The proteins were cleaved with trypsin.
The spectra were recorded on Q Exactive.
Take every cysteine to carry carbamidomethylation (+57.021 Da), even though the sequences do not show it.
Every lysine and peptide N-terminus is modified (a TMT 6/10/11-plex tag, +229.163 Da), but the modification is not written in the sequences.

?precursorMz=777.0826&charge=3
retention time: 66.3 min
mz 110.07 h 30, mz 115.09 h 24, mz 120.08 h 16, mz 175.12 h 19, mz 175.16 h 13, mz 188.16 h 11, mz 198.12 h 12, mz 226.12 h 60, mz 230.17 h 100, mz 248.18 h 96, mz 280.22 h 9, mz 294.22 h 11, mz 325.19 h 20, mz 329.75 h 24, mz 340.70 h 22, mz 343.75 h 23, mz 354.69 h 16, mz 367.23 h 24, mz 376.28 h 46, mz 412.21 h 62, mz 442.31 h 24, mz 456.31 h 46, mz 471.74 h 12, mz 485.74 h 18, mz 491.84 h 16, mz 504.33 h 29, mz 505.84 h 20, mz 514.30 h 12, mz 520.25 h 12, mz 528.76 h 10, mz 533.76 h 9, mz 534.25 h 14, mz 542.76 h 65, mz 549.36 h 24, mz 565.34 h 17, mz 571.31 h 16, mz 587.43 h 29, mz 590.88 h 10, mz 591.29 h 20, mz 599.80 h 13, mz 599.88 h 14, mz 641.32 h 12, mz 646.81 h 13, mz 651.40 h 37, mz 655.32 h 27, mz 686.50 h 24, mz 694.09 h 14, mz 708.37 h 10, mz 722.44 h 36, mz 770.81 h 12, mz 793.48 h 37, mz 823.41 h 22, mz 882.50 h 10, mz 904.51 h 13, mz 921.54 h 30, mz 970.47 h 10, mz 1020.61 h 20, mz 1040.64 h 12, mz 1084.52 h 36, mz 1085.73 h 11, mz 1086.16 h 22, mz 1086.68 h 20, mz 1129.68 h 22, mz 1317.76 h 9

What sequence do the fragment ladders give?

Converting the precursor at m/z 777.0826 (3+) to neutral mass gives 2328.226 Da.

y series (read from the C-terminus; start 19.018, water plus a proton):
y1 376.28: +357.26 = K(+229.16)
y2 504.33: +128.05 = Q
y3 651.40: +147.07 = F
y4 722.44: +71.04 = A
y5 793.48: +71.04 = A
y6 921.54: +128.06 = Q
y7 1020.61: +99.07 = V
Intact peptide (MH+) less the final y ion: 1308.62 = an unresolved gap

b ladder (N-terminus first), start = proton (1.007):
b1 367.23: +366.22 = H with the terminal +229.16
b2 514.30: +147.07 = F
b4 708.37: +194.07 = a gap, perhaps G + H
b5 823.41: +115.04 = D
b6 970.47: +147.06 = F
b7 1084.52: +114.05 = N

Joining the ladders at b 1084.52 and y 1020.61: 225.11 = a gap, perhaps P + Q

These steps get as far as HF[gap 194.07]DFN[gap 225.11]VQAAFQK, leaving the gaps open.

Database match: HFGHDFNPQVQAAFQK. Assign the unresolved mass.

GH accounts for the 194.07 gap (calc. 194.080).
PQ accounts for the 225.11 gap (calc. 225.111).
The peptide's calculated mass is 2328.217 Da.

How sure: 99%
Interpreted peaks: intact tag 230.17, b7(2+) 542.76, b5(2+) 412.21, internal-PQ 226.12, y1 376.28, y5 793.48, y3 651.40, y4 722.44, b7 1084.52, imm H 110.07, y6 921.54, y2 504.33, b9(2+) 655.32, b1 367.23, b5 823.41, b8(2+) 591.29, internal-PQV 325.19, y7 1020.61, b6(2+) 485.74, b4(2+) 354.69, imm F 120.08, b7-NH3(2+) 534.25, b9-NH3(2+) 646.81, y6-NH3 904.51, internal-PQ-CO 198.12, b2 514.30, b4 708.37, b6 970.47, b7-H2O(2+) 533.76